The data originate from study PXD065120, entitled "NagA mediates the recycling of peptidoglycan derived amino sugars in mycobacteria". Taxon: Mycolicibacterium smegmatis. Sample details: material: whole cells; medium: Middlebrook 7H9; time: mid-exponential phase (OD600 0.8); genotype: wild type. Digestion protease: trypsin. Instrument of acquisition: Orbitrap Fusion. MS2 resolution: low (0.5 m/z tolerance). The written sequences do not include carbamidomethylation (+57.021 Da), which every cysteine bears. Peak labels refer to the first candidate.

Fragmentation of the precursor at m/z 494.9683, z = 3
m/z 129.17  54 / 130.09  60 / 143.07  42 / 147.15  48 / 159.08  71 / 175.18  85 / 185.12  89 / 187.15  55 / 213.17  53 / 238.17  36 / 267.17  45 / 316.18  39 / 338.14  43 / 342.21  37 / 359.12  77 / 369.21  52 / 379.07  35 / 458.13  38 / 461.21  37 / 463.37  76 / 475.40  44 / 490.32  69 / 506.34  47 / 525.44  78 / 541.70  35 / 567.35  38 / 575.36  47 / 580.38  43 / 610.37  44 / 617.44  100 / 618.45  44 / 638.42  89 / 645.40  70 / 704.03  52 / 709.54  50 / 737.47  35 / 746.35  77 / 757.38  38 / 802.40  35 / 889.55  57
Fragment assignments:
175.18,y1
338.14,y2
475.40,y3
645.40,y5
746.35,y6
185.12,b3++
525.44,b5
638.42,b6
737.47,b7
369.21,b3 or b7++
Proposed sequence: LRVGVLVTGIHYR (very high)
PTMs: none | Calculated mass: 1481.8831 Da | Share of listed intensity explained: 31% | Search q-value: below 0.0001